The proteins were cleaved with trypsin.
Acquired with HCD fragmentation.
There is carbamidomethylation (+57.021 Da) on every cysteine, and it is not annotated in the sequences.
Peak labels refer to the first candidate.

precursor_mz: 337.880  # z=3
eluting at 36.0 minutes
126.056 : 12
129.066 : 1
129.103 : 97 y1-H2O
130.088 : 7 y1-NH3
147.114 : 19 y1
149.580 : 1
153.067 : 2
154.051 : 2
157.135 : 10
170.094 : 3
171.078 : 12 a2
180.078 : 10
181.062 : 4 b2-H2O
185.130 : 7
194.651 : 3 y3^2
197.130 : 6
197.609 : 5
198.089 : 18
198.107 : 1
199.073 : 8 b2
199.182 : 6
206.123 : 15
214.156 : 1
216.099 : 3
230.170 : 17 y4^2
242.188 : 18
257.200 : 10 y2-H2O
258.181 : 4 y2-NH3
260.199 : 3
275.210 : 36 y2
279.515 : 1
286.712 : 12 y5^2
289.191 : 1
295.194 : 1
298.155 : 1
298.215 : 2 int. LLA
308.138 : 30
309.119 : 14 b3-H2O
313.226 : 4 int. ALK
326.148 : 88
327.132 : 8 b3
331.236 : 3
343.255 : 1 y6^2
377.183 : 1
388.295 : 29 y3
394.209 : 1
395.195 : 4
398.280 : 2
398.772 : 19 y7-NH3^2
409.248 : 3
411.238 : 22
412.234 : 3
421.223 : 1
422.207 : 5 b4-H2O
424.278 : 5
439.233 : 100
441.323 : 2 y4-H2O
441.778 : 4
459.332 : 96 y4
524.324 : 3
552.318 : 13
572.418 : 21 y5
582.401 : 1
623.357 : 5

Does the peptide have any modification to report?
Yes. Mods: cyclisation to pyroglutamate on the N-terminus.

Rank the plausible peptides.
[Gln->pyro-Glu]-QSQLLALKK [high]

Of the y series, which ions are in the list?
y1, y2, y3, y4, y5 and y6.